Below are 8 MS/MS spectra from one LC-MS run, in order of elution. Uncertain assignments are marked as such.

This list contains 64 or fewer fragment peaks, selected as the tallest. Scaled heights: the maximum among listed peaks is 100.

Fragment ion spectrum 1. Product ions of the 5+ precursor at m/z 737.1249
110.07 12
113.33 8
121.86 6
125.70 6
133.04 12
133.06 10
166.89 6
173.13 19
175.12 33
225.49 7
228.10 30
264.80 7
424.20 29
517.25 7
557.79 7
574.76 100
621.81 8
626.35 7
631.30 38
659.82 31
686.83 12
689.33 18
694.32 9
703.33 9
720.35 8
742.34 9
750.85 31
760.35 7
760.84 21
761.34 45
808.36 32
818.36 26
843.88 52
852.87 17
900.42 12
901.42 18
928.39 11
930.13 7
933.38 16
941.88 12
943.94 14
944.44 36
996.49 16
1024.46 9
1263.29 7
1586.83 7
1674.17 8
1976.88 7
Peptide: [+229.1629]-DSGRSDVSDIGSDN[+0.9840]C[+57.0215]SLADEEQTPRDYIGHR - 90%
Elemental formula: C145[13C]4H234N45[15N]O61S | Monoisotopic mass: 3680.6448 Da | Bond coverage: 16 of 30
Marked peaks: immonium H 110.07, immonium C(cam) 133.04, y1 175.12, b6++ 424.20, b8++ 517.25, y9++ 557.79, b9++ 574.76, y10++ 621.81, b10++ 631.30, b11++ 659.82, b12-H2O++ 694.32, b12++ 703.33, y12-NH3++ 742.34, y12++ 750.85, b13++ 760.84, y13++ 808.36, b14++ 818.36, y14++ 843.88, y15++ 900.42, b16-NH3++ 933.38, b16++ 941.88, y16++ 943.94, y8-NH3 996.49

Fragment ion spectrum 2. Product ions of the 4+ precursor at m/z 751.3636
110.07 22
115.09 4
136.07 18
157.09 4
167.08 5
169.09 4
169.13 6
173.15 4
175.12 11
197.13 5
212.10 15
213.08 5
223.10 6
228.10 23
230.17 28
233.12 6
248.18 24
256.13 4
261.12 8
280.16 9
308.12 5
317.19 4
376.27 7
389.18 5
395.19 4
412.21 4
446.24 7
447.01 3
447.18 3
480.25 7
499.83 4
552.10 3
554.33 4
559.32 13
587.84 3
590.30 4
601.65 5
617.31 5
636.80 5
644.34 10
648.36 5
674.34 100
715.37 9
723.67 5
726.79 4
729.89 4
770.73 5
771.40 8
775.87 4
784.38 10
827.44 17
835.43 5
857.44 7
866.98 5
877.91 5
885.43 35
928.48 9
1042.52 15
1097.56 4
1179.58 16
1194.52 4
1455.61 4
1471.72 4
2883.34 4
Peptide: [+229.1629]-ESLDPNISYGEPYQHNTPLHYAAR with an M+1 precursor - 99%
Elemental formula: C131[13C]4H198N35[15N]O42 | Monoisotopic mass: 3000.4569 Da | Bond coverage: 14 of 23 | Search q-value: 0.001
Marked peaks: immonium H 110.07, immonium Y 136.07, y1 175.12, int(PN) 212.10, int(DP) 213.08, whole tag 230.17, int(PY-CO) 233.12, int(PY) 261.12, int(SYG) 308.12, y3 317.19, int(PYQ) 389.18, int(PNIS) 412.21, b2 446.24, int(YGEP) 447.18, y4 480.25, b3 559.32, y10++ 590.30, y5 617.31, b4 674.34, b5 771.40, y13-NH3++ 775.87, y13++ 784.38, y7 827.44, a6 857.44, b6 885.43, y8 928.48, y9 1042.52, y10 1179.58

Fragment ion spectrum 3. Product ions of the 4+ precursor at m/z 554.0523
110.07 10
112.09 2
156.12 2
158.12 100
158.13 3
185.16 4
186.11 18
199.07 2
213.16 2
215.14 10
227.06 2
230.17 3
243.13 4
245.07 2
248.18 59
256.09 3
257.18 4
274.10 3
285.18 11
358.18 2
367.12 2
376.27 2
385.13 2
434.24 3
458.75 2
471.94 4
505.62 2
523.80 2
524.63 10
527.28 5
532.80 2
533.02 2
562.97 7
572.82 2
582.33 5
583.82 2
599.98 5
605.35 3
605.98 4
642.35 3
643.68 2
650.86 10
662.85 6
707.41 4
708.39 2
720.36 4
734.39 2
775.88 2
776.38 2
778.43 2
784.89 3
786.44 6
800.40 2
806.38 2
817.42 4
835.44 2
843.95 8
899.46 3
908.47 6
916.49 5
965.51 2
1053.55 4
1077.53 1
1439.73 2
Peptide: unidentified

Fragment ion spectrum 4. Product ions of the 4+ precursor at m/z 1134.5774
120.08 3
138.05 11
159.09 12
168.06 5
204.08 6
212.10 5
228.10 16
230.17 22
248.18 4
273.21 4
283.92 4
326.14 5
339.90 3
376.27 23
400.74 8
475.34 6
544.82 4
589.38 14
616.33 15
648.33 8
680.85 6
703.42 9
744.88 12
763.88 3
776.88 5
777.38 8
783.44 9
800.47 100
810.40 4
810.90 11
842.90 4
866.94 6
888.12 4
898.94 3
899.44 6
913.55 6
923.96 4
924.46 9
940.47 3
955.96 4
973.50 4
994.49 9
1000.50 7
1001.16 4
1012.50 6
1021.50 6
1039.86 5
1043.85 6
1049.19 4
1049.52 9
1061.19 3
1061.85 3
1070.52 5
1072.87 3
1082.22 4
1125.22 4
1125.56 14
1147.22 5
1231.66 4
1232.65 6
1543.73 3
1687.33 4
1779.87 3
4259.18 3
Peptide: [+229.1629]-M[+15.9949]SMK[+229.1629]EVDEQMLNVQNK[+229.1629]NSSYFVEWIPNNVK[+229.1629] with an M+1 precursor - 35% or [+229.1629]-M[+15.9949]SMK[+229.1629]EVDEQMLNVQN[+0.9840]K[+229.1629]NSSYFVEWIPNNVK[+229.1629] - 25% or [+229.1629]-M[+15.9949]SMK[+229.1629]EVDEQMLNVQNK[+229.1629]N[+0.9840]SSYFVEWIPNNVK[+229.1629] - 20%
Marked peaks (first sequence): immonium F 120.08, immonium W 159.09, int(PN) 212.10, whole tag 230.17, int(PNN) 326.14, y1 376.27, y5++ 400.74, y2 475.34, y3 589.38, b7++ 648.33, y4 703.42, b9++ 776.88, b9++ isotope 777.38, y5-NH3 783.44, y5 800.47, b11++ 898.94, b11++ isotope 899.44, y6 913.55, b12++ 955.96, b7-CH4SO 1231.66, b7-CH4SO isotope 1232.65

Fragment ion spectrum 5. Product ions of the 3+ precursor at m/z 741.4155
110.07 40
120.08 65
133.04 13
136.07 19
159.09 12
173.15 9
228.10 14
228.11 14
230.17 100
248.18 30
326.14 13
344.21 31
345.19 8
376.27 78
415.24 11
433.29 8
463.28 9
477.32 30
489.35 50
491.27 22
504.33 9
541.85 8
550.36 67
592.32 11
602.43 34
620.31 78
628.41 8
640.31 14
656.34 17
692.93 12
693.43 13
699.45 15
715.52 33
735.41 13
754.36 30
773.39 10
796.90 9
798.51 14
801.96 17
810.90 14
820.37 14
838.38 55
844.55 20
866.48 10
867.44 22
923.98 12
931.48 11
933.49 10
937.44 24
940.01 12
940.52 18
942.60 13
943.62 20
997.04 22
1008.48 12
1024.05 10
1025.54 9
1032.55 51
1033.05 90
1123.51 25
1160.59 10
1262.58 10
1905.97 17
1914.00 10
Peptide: [+229.1629]-NFEW[+31.9898]VADRVELLLK[+229.1629] - 90%
Elemental formula: C97[13C]8H166N22[15N]2O28 | Monoisotopic mass: 2221.2512 Da | Bond coverage: 13 of 13
Marked peaks: immonium F 120.08, immonium W 159.09, whole tag 230.17, b1 344.21, y1 376.27, a2 463.28, y2 489.35, b2 491.27, y7-NH3++ 541.85, y7++ 550.36, a3 592.32, y3 602.43, b3 620.31, b8++ 640.31, y10++ 692.93, y10++ isotope 693.43, y4 715.52, prec-H2O+++ 735.41, b10++ 754.36, y11++ 801.96, b11++ 810.90, b4-H2O 820.37, b4 838.38, y5 844.55, y12++ 866.48, b12++ 867.44, b13++ 923.98, b5 937.44, y13++ 940.01, y13++ isotope 940.52, y6 943.62, b6 1008.48, b7 1123.51, b8-NH3 1262.58

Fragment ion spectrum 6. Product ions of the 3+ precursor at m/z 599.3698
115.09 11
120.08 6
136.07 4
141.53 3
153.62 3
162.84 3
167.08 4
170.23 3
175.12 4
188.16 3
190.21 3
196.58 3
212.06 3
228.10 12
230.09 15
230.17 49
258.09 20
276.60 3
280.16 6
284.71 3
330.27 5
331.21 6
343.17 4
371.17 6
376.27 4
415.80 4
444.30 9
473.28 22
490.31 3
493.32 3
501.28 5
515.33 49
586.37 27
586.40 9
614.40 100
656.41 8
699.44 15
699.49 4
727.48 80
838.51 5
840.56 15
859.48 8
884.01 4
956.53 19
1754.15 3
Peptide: [+229.1629]-TIAVLLPC[+57.0215]LLD[-18.0106]K[+229.1629] - 90%
Elemental formula: C78[13C]8H148N16[15N]2O20S | Monoisotopic mass: 1795.1047 Da | Bond coverage: 11 of 11 | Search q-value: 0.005
Marked peaks: int(PC[+57.0215]-CO) 230.09, whole tag 230.17, int(PC[+57.0215]) 258.09, b1 331.21, int(LPC[+57.0215]) 371.17, y1 376.27, b2 444.30, y2 473.28, b3 515.33, y3 586.37, a4 586.40, b4 614.40, y4 699.44, b5 727.48, b6 840.56, y5 859.48, y6 956.53

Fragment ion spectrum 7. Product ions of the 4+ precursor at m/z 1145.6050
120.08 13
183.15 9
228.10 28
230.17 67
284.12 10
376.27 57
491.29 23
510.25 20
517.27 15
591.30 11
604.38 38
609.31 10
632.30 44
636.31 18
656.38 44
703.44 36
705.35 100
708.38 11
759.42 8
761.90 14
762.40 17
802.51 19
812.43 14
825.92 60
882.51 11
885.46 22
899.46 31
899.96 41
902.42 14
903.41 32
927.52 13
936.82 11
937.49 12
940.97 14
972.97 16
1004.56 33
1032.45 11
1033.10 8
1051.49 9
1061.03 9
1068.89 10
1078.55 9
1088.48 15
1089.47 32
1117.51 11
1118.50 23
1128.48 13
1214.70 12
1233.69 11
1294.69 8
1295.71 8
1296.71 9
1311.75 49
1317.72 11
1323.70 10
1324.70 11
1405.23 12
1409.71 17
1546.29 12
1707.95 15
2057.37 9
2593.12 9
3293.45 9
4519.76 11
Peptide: [+229.1629]-QYDREFLLDIQFM[+15.9949]PAC[+57.0215]IQK[+229.1629]PEGLPPISDVVLDK[+229.1629] with an M+1 precursor - 99%
Elemental formula: C200[13C]12H336N45[15N]3O59S2 | Monoisotopic mass: 4577.4522 Da | Bond coverage: 19 of 32 | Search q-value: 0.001
Marked peaks: immonium F 120.08, whole tag 230.17, int(PEG) 284.12, y1 376.27, y2 491.29, int(PPISD) 510.25, b7++ 591.30, y3 604.38, int(PPISDV) 609.31, b3 636.31, y10++ 656.38, y4 703.44, b9++ 705.35, int(C[+57.0215]IQK[+229.1629]) 759.42, b10++ 761.90, b10++ isotope 762.40, y5 802.51, b11++ 825.92, b12++ 899.46, b12++ isotope 899.96, int(PAC[+57.0215]IQK[+229.1629]) 927.52, b13++ 972.97, y7 1004.56, y15++ 1033.10, b6-NH3 1051.49, y9 1214.70, y18++ 1233.69, b8 1294.69, b8 isotope 1295.71, b8 2nd isotope 1296.71, y10 1311.75, y20++ 1317.72, b9 1409.71, y14 1707.95

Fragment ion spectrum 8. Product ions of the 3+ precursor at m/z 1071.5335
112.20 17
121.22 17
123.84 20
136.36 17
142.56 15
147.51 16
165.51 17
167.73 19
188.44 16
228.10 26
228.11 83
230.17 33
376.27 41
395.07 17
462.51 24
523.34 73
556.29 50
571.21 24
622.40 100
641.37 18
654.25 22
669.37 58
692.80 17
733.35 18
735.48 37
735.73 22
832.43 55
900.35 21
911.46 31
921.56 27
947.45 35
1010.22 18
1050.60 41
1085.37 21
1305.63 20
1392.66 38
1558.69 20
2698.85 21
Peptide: [+229.1629]-YYIYN[+0.9840]GSLTSPPC[+57.0215]TDTVEWIVFK[+229.1629] - 90%
Elemental formula: C145[13C]8H224N28[15N]2O43S | Monoisotopic mass: 3211.6193 Da | Bond coverage: 12 of 22
Marked peaks: whole tag 230.17, y1 376.27, y2 523.34, b2 556.29, int(PPC[+57.0215]TD) 571.21, y3 622.40, a3 641.37, b3 669.37, y4 735.48, b4 832.43, y5 921.56, b5 947.45, y6 1050.60, b9 1305.63, b10 1392.66

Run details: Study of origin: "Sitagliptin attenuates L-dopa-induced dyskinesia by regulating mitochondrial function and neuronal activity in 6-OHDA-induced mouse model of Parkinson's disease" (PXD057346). The sample analysed here came from Mus musculus. Recorded for this sample: run type: fraction series; material: striatum; mixed conditions: vehicle + L-dopa and sitagliptin + L-dopa; fraction: fraction 11. The digest was prepared with trypsin. Which instrument and fragmentation? Orbitrap Exploris 240 and HCD.